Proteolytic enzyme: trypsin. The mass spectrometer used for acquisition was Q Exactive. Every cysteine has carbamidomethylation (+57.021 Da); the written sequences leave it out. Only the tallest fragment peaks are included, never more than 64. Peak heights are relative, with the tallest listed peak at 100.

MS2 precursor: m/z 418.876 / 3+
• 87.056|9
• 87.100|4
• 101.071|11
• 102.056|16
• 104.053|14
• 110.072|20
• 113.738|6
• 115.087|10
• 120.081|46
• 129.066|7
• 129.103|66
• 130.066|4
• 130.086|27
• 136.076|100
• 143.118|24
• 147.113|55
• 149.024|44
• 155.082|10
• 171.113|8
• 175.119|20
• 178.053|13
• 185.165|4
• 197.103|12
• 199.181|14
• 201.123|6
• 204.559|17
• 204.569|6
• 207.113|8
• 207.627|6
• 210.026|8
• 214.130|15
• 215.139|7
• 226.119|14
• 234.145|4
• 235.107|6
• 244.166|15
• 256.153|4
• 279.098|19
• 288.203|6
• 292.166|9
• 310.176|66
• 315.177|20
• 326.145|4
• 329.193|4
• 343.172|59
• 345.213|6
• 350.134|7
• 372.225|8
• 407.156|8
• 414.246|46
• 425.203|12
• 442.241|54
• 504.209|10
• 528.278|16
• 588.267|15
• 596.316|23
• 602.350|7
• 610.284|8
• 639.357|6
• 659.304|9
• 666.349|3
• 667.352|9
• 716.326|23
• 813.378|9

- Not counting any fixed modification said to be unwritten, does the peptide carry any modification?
  None.

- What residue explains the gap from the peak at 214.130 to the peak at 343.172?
  Gap of 129.042 observed, consistent with residue mass 129.043 for glutamate (E).

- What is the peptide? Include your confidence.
  GREVPGAYDYK, 0.99

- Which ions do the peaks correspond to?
  147.11 y1, 310.18 y2, 425.20 y3, 588.27 y4, 659.30 y5, 716.33 y6, 813.38 y7, 214.13 b2, 343.17 b3, 442.24 b4, 596.32 b6, 667.35 b7, 129.10 y1-H2O, 130.09 y1-NH3, 292.17 y2-H2O, 197.10 b2-NH3, 326.15 b3-NH3, 315.18 a3, 414.25 a4, 639.36 a7, 101.07 int. GA-CO, 129.07 int. GA, 155.08 int. PG, 207.11 int. AY-CO, 226.12 int. PGA, 235.11 int. AY, 279.10 int. YD, 350.13 int. AYD, 407.16 int. GAYD, 504.21 int. PGAYD, 102.06 immonium E, 136.08 immonium Y